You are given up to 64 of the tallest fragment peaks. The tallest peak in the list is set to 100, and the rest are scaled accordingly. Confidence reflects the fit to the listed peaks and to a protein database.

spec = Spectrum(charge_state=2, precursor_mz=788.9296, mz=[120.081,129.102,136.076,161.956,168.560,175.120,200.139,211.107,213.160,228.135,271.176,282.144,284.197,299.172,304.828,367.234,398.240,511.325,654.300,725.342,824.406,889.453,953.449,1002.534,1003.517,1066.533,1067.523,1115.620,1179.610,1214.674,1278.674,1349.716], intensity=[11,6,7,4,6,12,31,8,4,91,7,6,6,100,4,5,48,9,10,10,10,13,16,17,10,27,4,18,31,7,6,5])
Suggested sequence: NLAVIIEVAAM(+15.99)NFR 99%
Modified residues: oxidation on M11
Calculated mass: 1575.8443 Da
Precursor mass error: +0.2 ppm
Share of listed intensity explained: 90%
Cleavages seen: 9 of 13
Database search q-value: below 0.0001
From protein: HPr kinase/phosphorylase (hprK, O34483)
Protein positions: 270-283
Neutral mass: 1575.845 Da
Peak identities:
imm F 120.08
y1 175.12
a2 200.14
b2-NH3 211.11
internal VI 213.16
b2 228.14
a3 271.18
b3-NH3 282.14
internal LAV 284.20
b3 299.17
b4 398.24
b5 511.33
y5 654.30
y6 725.34
y7 824.41
y8-CH4SO 889.45
y8 953.45
y9-CH4SO 1002.53
y9 1066.53
y10-CH4SO 1115.62
y10 1179.61
y11 1278.67
y12 1349.72

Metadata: The sample originates from Bacillus subtilis subsp. subtilis str. 168. Recorded for this sample: strain: 168. enzyme=trypsin. Acquisition instrument: Q Exactive.